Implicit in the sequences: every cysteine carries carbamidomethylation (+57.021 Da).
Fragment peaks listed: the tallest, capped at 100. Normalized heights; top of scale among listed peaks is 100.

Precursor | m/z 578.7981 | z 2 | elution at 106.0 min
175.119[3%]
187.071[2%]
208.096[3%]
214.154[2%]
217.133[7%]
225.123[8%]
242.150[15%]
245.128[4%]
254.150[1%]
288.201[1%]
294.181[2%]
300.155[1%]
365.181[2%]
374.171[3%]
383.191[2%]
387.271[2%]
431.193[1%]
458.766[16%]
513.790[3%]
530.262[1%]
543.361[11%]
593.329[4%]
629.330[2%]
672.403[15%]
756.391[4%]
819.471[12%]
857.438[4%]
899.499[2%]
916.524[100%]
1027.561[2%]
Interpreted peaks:
m/z 187.07: b2
m/z 294.18: y2
m/z 300.16: b3
m/z 383.19: b4-H2O
m/z 593.33: y5
m/z 756.39: y6
m/z 857.44: y7
Best match: EGITYGEIFK - 0.90
Monoisotopic mass: 1155.5812 Da
Share of listed intensity explained: 8%
Backbone bonds with an ion: 5 of 9
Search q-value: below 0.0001
Species: Aquifex aeolicus
Precursor neutral mass: 1155.582 Da
Residues whose order the peaks leave open: E1-G2, G6-I8, F9-K10
Further peaks fit a co-eluting peptide: IQPFEGVVIR [z=2] - y1 175.12, b2 242.15, y2 288.20, y3 387.27, y5 543.36, y6 672.40, y7 819.47, y8 916.52

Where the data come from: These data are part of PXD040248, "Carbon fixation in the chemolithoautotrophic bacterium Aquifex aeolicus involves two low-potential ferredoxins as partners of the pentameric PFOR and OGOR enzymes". Source organism: Aquifex aeolicus. Conditions of this sample: strain: VF5; material: cells; medium: SME mineral medium with thiosulfate under H2/CO2; time: late exponential phase; extract: total protein extract (5% SDS), S-Trap digestion. The peptides result from digestion with trypsin. Instrument = Q Exactive; fragmentation = HCD.